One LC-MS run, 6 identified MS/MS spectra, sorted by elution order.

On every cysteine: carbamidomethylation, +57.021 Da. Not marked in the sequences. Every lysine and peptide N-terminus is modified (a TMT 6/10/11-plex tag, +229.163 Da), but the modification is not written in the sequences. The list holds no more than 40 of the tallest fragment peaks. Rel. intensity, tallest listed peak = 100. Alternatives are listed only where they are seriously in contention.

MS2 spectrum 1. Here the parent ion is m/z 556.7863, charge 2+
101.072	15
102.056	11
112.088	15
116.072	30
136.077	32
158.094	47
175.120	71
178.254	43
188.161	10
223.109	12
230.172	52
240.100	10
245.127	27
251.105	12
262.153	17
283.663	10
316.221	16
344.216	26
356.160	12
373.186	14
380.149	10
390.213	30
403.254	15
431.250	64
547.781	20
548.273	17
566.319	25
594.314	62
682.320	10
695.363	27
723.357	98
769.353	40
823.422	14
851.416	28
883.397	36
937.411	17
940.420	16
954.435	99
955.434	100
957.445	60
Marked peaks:
| m/z | ion |
|---|---|
| 175.120 | y1 |
| 262.153 | y2 |
| 390.213 | y3 |
| 682.320 | y5 |
| 769.353 | y6 |
| 344.216 | b1 |
| 431.250 | b2 |
| 594.314 | b3 |
| 723.357 | b4 |
| 851.416 | b5 |
| 158.094 | y1-NH3 |
| 245.127 | y2-NH3 |
| 373.186 | y3-NH3 |
| 316.221 | a1 |
| 403.254 | a2 |
| 566.319 | a3 |
| 695.363 | a4 |
| 823.422 | a5 |
| 547.781 | precursor-H2O 2+ |
| 548.273 | precursor-NH3 2+ |
| 223.109 | int. SY-CO |
| 251.105 | int. SY |
| 380.149 | int. SYE |
| 101.072 | imm. Q |
| 102.056 | imm. E |
| 112.088 | imm. R-NH3 |
| 136.077 | imm. Y |
| 230.172 | intact tag |
Proposed sequence: NSYEQSR, probability 99%

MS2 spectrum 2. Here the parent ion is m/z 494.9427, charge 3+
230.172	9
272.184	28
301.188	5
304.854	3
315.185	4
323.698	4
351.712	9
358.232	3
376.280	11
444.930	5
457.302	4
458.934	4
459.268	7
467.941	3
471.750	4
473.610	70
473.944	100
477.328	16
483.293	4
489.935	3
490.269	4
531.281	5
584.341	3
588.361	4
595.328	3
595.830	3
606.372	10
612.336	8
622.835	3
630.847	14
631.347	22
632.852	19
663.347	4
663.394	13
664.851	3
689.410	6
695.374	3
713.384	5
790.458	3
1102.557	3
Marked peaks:
| m/z | ion |
|---|---|
| 376.280 | y1 |
| 477.328 | y2 |
| 606.372 | y3 |
| 315.185 | b4 2+ |
| 588.361 | y3-H2O |
| 483.293 | b3-NH3 |
| 612.336 | b4-NH3 |
| 713.384 | b5-NH3 |
| 230.172 | intact tag |
Proposed sequence: GRGETM(+15.99)ETK, probability 90%

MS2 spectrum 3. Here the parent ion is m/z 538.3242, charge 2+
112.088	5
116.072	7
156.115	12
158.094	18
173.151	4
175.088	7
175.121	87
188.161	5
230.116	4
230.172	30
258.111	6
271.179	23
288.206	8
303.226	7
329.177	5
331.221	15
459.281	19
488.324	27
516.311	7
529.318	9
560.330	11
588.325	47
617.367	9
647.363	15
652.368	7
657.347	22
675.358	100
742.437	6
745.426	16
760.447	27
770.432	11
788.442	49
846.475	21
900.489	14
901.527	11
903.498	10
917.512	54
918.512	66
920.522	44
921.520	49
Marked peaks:
| m/z | ion |
|---|---|
| 175.121 | y1 |
| 288.206 | y2 |
| 488.324 | y4 |
| 617.367 | y5 |
| 745.426 | y6 |
| 331.221 | b1 |
| 459.281 | b2 |
| 588.325 | b3 |
| 675.358 | b4 |
| 788.442 | b5 |
| 901.527 | b6 |
| 158.094 | y1-NH3 |
| 271.179 | y2-NH3 |
| 657.347 | b4-H2O |
| 770.432 | b5-H2O |
| 303.226 | a1 |
| 560.330 | a3 |
| 647.363 | a4 |
| 760.447 | a5 |
| 529.318 | precursor-H2O 2+ |
| 230.116 | int. QE-CO |
| 258.111 | int. QE |
| 112.088 | imm. R-NH3 |
| 230.172 | intact tag |
Proposed sequence: TQESILR, probability 99%

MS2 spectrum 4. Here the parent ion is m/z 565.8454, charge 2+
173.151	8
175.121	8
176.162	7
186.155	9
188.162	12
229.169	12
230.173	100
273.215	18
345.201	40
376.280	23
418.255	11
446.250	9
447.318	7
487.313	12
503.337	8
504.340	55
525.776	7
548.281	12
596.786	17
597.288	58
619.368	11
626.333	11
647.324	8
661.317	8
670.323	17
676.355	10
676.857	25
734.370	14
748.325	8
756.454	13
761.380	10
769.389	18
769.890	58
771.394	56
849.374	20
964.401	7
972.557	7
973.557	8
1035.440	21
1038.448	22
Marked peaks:
| m/z | ion |
|---|---|
| 175.121 | y1 |
| 756.454 | b5 |
| 771.394 | y7-NH3 |
Proposed sequence: ILNGEISR, probability 85%

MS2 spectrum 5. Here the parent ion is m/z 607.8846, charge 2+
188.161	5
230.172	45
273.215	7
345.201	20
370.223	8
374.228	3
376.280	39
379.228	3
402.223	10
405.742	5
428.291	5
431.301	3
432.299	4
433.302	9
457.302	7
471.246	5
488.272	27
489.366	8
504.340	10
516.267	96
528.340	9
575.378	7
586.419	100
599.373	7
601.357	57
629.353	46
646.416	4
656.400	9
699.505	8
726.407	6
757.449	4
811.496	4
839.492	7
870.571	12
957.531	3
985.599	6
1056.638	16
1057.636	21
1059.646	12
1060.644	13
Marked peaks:
| m/z | ion |
|---|---|
| 376.280 | y1 |
| 489.366 | y2 |
| 586.419 | y3 |
| 699.505 | y4 |
| 870.571 | y6 |
| 345.201 | b1 |
| 402.223 | b2 |
| 516.267 | b3 |
| 629.353 | b4 |
| 726.407 | b5 |
| 839.492 | b6 |
| 374.228 | a2 |
| 488.272 | a3 |
| 601.357 | a4 |
| 811.496 | a6 |
| 599.373 | precursor-NH3 2+ |
| 230.172 | intact tag |
Proposed sequence: DGNIPLK, probability 99%

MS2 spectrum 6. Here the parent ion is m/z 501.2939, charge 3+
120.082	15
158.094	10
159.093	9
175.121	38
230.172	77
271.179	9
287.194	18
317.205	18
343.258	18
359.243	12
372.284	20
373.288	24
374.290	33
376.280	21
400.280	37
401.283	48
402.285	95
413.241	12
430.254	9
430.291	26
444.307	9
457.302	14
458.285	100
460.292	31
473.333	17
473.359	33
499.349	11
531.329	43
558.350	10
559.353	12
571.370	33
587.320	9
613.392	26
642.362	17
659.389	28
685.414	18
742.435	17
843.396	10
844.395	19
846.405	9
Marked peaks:
| m/z | ion |
|---|---|
| 175.121 | y1 |
| 359.243 | y3 |
| 460.292 | y4 |
| 531.329 | y5 |
| 659.389 | y6 |
| 343.258 | b1 |
| 458.285 | b2 |
| 571.370 | b3 |
| 685.414 | b4 |
| 742.435 | b5 |
| 158.094 | y1-NH3 |
| 271.179 | y2-NH3 |
| 642.362 | y6-NH3 |
| 430.291 | a2 |
| 230.172 | intact tag |
Proposed sequence: LDINGTQATALR, probability 99%

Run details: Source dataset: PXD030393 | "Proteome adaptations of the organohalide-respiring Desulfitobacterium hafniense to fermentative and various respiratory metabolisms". The sample was sourced from Desulfitobacterium hafniense DCB-2. Conditions of this sample: strain: DCB-2; material: cells; extract: OFF-Gel peptide fraction; fraction: 07. Enzyme: trypsin. Instrument: Orbitrap Fusion Lumos; fragmentation: HCD.